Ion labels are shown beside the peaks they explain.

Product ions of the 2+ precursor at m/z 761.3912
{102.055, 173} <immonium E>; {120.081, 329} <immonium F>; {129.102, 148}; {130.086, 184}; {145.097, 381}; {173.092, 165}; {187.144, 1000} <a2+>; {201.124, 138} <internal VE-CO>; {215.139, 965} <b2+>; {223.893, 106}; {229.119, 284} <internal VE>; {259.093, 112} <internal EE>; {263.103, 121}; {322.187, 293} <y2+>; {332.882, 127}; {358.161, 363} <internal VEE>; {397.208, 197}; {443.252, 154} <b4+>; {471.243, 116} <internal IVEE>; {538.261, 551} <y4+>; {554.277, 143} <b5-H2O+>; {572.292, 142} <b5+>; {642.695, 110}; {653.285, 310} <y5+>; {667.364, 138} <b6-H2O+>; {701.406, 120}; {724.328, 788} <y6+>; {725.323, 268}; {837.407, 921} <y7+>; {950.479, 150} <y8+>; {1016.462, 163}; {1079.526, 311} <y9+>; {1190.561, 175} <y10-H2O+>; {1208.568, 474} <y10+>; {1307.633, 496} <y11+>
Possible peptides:
- TIVEELLADSEFR	firm, 99%
PTMs: none | Formula: C67H108N16O24 | Calculated mass: 1520.7722 Da | Precursor error: -2.9 ppm | Bond coverage: 9 of 12 | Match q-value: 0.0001 | Observed mass: 1520.768 Da

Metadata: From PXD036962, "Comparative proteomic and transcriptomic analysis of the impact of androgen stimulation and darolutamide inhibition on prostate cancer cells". The biological material was derived from Homo sapiens. Cleavage enzyme: trypsin. For these measurements the instrument was Q Exactive Plus and fragmentation was done by HCD.